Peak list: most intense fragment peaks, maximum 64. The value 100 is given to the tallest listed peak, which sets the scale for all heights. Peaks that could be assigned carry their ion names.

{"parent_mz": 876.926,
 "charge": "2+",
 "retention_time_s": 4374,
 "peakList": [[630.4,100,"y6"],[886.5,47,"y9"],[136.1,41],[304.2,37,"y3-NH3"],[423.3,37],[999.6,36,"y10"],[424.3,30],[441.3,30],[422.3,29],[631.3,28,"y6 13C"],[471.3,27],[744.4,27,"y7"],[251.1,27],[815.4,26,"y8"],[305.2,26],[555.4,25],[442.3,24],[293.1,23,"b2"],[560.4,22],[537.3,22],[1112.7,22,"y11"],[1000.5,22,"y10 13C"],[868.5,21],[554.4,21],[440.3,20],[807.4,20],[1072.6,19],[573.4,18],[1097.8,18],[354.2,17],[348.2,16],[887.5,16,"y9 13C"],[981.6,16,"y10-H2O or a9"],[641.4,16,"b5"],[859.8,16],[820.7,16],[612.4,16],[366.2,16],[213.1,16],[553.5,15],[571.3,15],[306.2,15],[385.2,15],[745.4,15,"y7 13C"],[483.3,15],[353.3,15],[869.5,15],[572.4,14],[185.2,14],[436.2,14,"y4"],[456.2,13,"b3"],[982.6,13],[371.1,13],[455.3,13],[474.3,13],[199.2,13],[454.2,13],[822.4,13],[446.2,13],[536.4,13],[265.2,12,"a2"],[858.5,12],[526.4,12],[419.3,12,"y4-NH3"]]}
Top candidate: YEYNALLAANPPDSSK
Conf.: almost certain
Modified residues: none | Molecular formula: C78H117N19O27 | Calculated mass: 1751.8366 Da | Share of listed intensity explained: 36% | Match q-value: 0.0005

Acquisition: Peptides were generated by digestion with trypsin. Fragmentation was carried out by HCD, with Orbitrap Fusion as the instrument. Expect fragment mass errors of up to 0.5 m/z.